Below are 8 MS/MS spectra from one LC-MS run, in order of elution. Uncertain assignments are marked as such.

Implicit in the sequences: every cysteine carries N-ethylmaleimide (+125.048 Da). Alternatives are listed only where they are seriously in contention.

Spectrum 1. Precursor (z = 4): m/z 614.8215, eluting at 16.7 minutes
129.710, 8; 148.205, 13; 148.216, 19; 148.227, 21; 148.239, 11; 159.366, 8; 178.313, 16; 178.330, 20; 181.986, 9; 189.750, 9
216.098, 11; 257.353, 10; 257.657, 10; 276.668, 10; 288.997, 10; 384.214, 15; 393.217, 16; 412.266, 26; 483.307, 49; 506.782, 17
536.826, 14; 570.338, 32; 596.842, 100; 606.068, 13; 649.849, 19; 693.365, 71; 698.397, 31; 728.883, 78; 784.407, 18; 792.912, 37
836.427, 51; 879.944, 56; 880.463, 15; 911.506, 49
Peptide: RALAASQSSQASSQATPSQQRPAK
Confidence in the match: 90%
Marked peaks:
ion	m/z
y14++	728.88
y13++	693.37
y17++	879.94
y16++	836.43
b5	483.31
y8	911.51
y15++	792.91
b6	570.34
b7	698.40
b4	412.27
y12++	649.85
y9++	506.78
b8++	393.22
b8-H2O++	384.21
int SQ	216.10
b6-H2O++	276.67

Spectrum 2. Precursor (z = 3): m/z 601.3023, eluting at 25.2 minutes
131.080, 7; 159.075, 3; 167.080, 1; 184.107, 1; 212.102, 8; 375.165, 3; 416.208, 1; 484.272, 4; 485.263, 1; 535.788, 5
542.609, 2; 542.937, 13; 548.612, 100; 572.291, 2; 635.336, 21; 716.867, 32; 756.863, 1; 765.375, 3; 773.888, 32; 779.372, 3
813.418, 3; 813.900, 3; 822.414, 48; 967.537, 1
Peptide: SAPNYAQTRPENVQAR
Confidence in the match: 90%
Marked peaks:
ion	m/z
y14+++	548.61
y14++	822.41
y13++	773.89
y12++	716.87
y11++	635.34
int PN	212.10
a2	131.08
y9++	535.79
y7	813.42
y13-NH3++	765.38
b2	159.08
int PNY	375.17
y14-NH3++	813.90
y15+++	572.29
int PN-CO	184.11
y8++	485.26

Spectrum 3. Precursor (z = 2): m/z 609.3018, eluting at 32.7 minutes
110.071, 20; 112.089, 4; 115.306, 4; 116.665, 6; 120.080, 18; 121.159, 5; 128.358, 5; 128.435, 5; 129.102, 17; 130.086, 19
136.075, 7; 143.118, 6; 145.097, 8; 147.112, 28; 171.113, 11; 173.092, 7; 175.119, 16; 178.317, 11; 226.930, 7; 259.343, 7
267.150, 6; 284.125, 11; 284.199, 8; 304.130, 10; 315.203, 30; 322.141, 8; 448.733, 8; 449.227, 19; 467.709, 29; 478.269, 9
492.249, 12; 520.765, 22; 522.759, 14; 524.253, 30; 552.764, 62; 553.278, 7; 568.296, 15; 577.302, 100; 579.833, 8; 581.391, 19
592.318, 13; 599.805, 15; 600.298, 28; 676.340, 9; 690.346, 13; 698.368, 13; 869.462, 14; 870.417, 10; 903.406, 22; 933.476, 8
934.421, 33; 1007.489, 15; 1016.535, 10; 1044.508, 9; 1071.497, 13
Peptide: LGLGDHM(ox)YPAK
Confidence in the match: 98%
Marked peaks:
ion	m/z
precursor-CH4SO++	577.30
y10++	552.76
y8	934.42
y9++	524.25
y3	315.20
y8++	467.71
y1	147.11
precursor-H2O++	600.30
y10-CH4SO++	520.77
b8	903.41
immonium H	110.07
y1-NH3	130.09
y1-H2O	129.10
b10	1071.50
y6-CH4SO	698.37
b2	171.11
y8-CH4SO	870.42
y4	478.27
b7-CH4SO	676.34
b3	284.20
immonium Y	136.08
a2	143.12

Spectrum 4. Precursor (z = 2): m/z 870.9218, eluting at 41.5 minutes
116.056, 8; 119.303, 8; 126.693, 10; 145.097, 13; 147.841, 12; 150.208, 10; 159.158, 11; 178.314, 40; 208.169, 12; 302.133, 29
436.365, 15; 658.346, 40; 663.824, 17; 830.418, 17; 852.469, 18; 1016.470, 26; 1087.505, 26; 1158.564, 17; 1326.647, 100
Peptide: TAELPAAAADEAPAGETR
Confidence in the match: 60%
Other possibilities: something unlisted (prob. 40%)
Marked peaks:
ion	m/z
y14	1326.65
b3	302.13
y10	1016.47
y11	1087.51
y12	1158.56
y8	830.42
y14++	663.82
a2	145.10

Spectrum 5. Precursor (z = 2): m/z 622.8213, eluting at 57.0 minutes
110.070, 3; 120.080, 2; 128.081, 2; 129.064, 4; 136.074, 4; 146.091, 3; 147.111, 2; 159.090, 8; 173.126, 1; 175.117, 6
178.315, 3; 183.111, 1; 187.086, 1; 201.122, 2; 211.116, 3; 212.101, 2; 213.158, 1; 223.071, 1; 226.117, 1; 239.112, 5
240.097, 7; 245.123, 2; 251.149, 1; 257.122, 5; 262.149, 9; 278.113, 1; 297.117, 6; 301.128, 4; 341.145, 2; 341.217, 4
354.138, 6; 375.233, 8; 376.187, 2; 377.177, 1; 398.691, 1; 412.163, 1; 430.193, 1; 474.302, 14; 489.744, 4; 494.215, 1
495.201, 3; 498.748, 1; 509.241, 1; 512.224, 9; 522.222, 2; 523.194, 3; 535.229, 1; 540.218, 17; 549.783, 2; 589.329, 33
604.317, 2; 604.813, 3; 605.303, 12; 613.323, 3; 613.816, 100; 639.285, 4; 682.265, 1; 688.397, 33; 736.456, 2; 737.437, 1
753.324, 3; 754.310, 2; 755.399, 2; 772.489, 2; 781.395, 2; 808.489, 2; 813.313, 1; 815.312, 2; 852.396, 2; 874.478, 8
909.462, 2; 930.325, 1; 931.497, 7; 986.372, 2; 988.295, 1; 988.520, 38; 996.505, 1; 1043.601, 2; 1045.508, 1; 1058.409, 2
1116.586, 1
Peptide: QQGGWVDVISR
Confidence in the match: 99%
Marked peaks:
ion	m/z
precursor-H2O++	613.82
y9	988.52
y5	589.33
y6	688.40
b5-NH3	540.22
y4	474.30
y2	262.15
y7	874.48
y3	375.23
immonium W	159.09
b2-NH3	240.10
y8	931.50
b4-NH3	354.14
b3-NH3	297.12
y1	175.12
b2	257.12
b2-H2O	239.11
b6-NH3	639.29
int GGW	301.13
b7-H2O	753.32
b7-NH3	754.31
int IS	201.12
y10-H2O++	549.78
y2-NH3	245.12
b8-H2O	852.40
y10	1116.59
int IS-CO	173.13
int VI	213.16
int IS-H2O	183.11

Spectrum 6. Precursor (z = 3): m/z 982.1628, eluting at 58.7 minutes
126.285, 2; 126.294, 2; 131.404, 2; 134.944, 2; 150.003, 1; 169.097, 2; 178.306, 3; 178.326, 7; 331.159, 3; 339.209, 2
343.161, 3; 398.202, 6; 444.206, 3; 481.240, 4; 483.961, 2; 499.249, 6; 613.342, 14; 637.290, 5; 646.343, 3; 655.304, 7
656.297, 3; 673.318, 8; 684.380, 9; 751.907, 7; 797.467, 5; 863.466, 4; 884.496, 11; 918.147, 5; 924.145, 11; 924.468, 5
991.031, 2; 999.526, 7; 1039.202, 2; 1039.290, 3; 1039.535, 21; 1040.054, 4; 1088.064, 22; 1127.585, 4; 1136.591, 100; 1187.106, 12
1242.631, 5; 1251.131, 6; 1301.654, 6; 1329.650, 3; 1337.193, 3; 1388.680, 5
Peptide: SSPATQTPPPPKPEVTGSWDSLAPQAAAR
Confidence in the match: 90%
Marked peaks:
ion	m/z
y22++	1136.59
y21++	1088.06
y20++	1039.54
y6	613.34
y23++	1187.11
y27+++	924.15
y9	884.50
y7	684.38
b7	673.32
b7-H2O	655.30
y10	999.53
y25++	1301.65
int PATQ	398.20
y24++	1251.13
int PATQT	499.25
y8	797.47
y24-NH3++	1242.63
y22-H2O++	1127.59
y13	1329.65
b7-NH3	656.30
y26++	1337.19
b4	343.16
b5	444.21
int TQT	331.16
int PA	169.10

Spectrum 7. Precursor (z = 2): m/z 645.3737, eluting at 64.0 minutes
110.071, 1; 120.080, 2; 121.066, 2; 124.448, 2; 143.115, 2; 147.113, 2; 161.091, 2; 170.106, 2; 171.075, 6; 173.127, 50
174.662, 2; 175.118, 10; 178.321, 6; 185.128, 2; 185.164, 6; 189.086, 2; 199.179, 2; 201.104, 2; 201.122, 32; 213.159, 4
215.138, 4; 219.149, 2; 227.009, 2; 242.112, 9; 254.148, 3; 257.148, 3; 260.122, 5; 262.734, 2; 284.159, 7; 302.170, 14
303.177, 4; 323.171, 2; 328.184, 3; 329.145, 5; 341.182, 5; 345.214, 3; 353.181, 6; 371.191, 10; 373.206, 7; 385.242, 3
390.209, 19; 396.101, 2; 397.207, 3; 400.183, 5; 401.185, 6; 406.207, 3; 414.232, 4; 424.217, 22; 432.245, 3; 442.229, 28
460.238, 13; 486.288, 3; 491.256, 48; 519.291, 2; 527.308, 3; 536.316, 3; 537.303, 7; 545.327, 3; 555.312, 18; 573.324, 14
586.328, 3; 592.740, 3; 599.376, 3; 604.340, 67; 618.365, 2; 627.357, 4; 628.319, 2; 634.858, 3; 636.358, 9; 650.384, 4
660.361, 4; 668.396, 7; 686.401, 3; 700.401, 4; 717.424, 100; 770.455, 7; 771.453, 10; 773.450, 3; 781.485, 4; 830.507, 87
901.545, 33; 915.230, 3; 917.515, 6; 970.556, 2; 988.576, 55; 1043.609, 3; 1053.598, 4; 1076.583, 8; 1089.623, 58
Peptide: SLTSAILLTSQR
Confidence in the match: 99%
Marked peaks:
ion	m/z
y6	717.42
y7	830.51
y5	604.34
y10	1089.62
y9	988.58
a2	173.13
y4	491.26
y8	901.55
b2	201.12
b5-H2O	442.23
y3	390.21
b6-H2O	555.31
b6	573.32
b3	302.17
b5	460.24
y1	175.12
b4-H2O	371.19
int TSA-H2O	242.11
b7-H2O	668.40
b3-H2O	284.16
int LTSA	373.21
int TS-H2O	171.08
int TSA	260.12
y2	303.18
int LT	215.14
b8-H2O	781.49
y6-NH3	700.40
a5	432.25
a6	545.33
y5-H2O	586.33
int SAIL	385.24
b7	686.40
int TS-CO	161.09
int TS	189.09
int AI	185.13

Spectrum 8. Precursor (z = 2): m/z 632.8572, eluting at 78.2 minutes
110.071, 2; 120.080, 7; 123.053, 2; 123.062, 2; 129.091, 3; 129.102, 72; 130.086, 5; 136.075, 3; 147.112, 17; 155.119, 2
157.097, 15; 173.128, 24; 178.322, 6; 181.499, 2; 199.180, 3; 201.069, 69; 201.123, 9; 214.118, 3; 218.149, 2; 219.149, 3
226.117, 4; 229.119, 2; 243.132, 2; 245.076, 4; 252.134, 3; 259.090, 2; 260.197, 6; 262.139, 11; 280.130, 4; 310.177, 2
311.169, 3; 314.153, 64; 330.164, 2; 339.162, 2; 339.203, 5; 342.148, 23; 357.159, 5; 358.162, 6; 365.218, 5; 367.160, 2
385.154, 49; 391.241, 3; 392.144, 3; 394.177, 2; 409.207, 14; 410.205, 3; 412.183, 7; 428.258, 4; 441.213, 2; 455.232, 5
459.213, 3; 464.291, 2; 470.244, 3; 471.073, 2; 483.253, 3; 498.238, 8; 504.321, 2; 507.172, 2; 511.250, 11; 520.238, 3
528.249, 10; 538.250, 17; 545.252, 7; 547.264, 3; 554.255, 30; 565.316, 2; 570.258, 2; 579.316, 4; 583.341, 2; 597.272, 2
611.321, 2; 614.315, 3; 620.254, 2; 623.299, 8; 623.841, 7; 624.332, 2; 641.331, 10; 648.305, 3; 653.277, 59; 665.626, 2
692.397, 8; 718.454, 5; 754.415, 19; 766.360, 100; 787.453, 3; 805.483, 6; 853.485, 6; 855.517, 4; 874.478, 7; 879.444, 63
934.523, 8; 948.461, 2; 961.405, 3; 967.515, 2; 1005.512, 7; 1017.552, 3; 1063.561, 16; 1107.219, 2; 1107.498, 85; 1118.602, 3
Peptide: (pyro)-QNLAHTILMLK
Confidence in the match: 90%
Marked peaks:
ion	m/z
y1-H2O	129.10
y1	147.11
precursor-H2O++	623.84
b8	874.48
b9	1005.51
y2	260.20
y1-NH3	130.09
y6	718.45
y7	855.52
y7++	428.26
b4	410.21
b10	1118.60
b6	648.31
b5	547.26
y3	391.24
a3	311.17
y4	504.32
b3	339.16
immonium H	110.07

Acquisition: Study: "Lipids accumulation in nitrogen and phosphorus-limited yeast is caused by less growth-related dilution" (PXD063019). Species in the dataset: Yarrowia lipolytica and Rhodotorula toruloides. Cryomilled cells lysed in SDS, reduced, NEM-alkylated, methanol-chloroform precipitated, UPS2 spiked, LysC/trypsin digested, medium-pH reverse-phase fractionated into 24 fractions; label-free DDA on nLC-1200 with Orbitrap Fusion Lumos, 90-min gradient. The sample: strain: IFO0880; material: cells; method: label-free data-dependent acquisition, Orbitrap Fusion Lumos. Proteolytic enzyme: trypsin. The experiment used HCD for fragmentation.